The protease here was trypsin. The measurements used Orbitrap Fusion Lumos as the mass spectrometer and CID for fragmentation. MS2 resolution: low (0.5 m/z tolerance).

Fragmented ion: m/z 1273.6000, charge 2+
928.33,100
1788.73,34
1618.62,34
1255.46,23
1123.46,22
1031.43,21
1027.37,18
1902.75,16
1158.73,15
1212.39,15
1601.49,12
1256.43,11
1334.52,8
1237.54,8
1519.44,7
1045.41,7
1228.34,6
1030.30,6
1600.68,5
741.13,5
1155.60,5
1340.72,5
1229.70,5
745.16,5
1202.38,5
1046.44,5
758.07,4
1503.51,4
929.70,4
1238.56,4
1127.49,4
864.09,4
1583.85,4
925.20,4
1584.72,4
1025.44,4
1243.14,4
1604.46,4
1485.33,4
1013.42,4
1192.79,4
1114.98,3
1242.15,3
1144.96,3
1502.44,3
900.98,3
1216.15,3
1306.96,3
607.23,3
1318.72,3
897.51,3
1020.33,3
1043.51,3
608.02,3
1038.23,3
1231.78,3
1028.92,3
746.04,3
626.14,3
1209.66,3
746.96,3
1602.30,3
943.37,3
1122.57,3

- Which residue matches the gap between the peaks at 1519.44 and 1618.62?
  Gap: 99.18 | Match: valine (V) | Residue mass: 99.07

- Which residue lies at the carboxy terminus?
  Arginine, written R.

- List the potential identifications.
  DNAPVFNPSTYQGQVPENEVNAR (very strong)

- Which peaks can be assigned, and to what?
  928.33 is y8, 1027.37 is y9, 1155.60 is y10, 1212.39 is y11, 1503.51 is y13, 1788.73 is y16, 1902.75 is y17, 1123.46 is y20++, 1158.73 is y21++, 1216.15 is y22++, 1043.51 is b10, 1334.52 is b12, 1519.44 is b14, 1618.62 is b15, 626.14 is b6-H2O, 741.13 is b7-NH3, 925.20 is b9-NH3, 1502.44 is b14-NH3, 1600.68 is b15-H2O, 1601.49 is b15-NH3, 1602.30 is b15-NH3 M+1